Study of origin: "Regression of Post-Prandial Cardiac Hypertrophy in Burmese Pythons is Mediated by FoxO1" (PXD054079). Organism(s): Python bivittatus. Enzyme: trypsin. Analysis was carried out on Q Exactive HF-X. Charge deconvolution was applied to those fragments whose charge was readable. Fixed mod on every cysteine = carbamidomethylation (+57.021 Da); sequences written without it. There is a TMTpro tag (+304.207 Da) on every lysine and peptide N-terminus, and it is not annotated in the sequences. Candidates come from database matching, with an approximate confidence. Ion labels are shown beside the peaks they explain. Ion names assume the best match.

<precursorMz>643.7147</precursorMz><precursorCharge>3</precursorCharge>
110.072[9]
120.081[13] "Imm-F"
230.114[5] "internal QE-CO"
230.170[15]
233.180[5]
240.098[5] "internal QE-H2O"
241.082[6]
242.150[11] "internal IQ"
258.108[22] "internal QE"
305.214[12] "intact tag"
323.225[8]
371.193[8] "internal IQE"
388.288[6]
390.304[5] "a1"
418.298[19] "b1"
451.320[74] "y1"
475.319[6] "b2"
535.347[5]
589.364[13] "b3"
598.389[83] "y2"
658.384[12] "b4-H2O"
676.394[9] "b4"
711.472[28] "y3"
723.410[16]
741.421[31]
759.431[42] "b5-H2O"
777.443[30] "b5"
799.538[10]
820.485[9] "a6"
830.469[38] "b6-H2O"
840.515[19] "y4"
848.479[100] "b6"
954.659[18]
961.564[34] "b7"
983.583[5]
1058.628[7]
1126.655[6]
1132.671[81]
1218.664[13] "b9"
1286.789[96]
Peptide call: IGNSTAIQELFK
How sure: confident, 99%
Theoretical neutral mass: 1928.1228 Da | Intensity explained: 65% | Bond coverage: 11 of 11 | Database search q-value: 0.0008 | Specificity: one end was not made by the enzyme | Stretches of unproven order: none